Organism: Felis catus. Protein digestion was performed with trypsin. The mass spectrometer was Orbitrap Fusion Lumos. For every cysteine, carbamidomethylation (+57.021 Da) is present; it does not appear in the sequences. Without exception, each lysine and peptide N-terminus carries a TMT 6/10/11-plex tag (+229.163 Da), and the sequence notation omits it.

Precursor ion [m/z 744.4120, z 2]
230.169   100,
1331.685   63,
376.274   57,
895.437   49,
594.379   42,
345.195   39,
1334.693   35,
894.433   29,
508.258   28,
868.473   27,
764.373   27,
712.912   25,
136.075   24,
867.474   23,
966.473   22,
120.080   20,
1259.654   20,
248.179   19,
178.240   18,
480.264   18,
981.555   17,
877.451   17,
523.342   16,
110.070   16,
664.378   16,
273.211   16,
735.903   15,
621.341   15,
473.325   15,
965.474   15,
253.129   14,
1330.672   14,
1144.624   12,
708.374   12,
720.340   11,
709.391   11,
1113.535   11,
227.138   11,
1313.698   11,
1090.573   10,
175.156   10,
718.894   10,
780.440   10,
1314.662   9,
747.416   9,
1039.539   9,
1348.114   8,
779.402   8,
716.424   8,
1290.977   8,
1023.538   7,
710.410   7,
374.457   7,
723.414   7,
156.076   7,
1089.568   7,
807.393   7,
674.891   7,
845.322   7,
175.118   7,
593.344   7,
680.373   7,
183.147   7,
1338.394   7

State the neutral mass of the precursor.
Taking the proton mass 1.00728 off the m/z and then multiplying by 2 gives 1486.809 Da.

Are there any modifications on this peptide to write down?
No, there is none to report.

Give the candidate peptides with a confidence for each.
DYLSADAFK (0.99)

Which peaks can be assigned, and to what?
[(120.08, "imm F"), (136.08, "imm Y"), (230.17, "cleaved tag"), (345.20, "b1"), (376.27, "y1"), (480.26, "a2"), (508.26, "b2"), (523.34, "y2"), (593.34, "a3"), (594.38, "y3"), (621.34, "b3"), (708.37, "b4"), (780.44, "y5"), (867.47, "y6"), (894.43, "b6"), (965.47, "b7")]

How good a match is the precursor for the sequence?
Using the theoretical m/z of 744.4109, one obtains an error of +1.4 ppm.

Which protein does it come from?
Aminopeptidase (ERAP1, A0ABI7WVQ6), residues 486 to 494.